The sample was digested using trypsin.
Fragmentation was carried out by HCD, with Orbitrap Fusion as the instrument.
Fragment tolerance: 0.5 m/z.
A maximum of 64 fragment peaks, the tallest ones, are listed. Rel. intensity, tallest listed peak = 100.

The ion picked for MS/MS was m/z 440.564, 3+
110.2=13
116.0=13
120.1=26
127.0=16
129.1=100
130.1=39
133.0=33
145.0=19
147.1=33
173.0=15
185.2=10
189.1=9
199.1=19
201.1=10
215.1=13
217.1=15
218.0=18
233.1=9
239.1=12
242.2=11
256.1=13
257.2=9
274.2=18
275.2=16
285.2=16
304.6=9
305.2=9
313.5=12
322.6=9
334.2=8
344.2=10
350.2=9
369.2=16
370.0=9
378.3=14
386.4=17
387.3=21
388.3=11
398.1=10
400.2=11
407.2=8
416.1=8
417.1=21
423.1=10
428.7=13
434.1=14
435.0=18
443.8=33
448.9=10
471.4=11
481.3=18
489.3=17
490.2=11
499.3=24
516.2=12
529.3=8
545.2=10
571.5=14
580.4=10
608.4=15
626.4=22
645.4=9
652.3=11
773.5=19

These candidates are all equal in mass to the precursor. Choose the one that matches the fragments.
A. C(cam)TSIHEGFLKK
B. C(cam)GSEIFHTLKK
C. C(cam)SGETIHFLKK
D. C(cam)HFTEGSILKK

C(cam)GSEIFHTLKK, candidate B.

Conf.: secure, 99%
Labelled peaks: 120.1 [imm(F)] | 129.1 [y1-H2O] | 133.0 [a1] | 147.1 [y1] | 218.0 [b2] | 274.2 [b5++] | 275.2 [y2] | 387.3 [y6++ or y10+++] | 388.3 [y3] | 407.2 [b7-H2O++] | 416.1 [b4-H2O or b7++] | 434.1 [b4] | 443.8 [y7++] | 489.3 [y4] | 580.4 [y10++] | 626.4 [y5] | 773.5 [y6]